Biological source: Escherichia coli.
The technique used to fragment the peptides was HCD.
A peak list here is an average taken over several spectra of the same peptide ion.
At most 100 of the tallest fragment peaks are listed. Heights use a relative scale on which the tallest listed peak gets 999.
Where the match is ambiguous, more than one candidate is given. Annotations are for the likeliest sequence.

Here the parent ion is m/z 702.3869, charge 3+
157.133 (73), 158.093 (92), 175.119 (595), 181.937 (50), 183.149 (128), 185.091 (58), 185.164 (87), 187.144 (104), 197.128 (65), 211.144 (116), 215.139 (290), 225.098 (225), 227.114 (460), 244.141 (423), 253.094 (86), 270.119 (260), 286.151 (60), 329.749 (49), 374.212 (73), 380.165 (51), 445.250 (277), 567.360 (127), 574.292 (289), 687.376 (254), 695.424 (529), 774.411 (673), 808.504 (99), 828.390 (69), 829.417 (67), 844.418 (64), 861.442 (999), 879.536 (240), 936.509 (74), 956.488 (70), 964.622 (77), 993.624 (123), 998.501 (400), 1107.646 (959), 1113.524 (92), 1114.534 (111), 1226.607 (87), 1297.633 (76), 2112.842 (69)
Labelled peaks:
* 175.119 = y_1
* 374.212 = y_3
* 445.250 = y_4
* 574.292 = y_5
* 687.376 = y_6
* 774.411 = y_7
* 861.442 = y_8
* 998.501 = y_9
* 1113.524 = y_10
* 1226.607 = y_11
* 1297.633 = y_12
* 244.141 = b_2
* 567.360 = b_5
* 695.424 = b_6
* 808.504 = b_7
* 879.536 = b_8
* 1107.646 = b_10
* 158.093 = y_1-NH3
* 286.151 = y_2-NH3
* 844.418 = y_8-NH3
* 227.114 = b_2-NH3
* 183.149 = internal-PL-CO
* 211.144 = internal-PL
* 225.098 = internal-HS
* 253.094 = internal-DH
* 1114.534 = y_10 13C
Peptide candidates:
#1 SRPLLQLALDHSSLEAAQR [confident, 99%]
PTMs: none
Calculated mass: 2104.1389 Da
Cleavages seen: 14 of 18
Order taken from the database: S1-R2, P3-L5, A17-Q18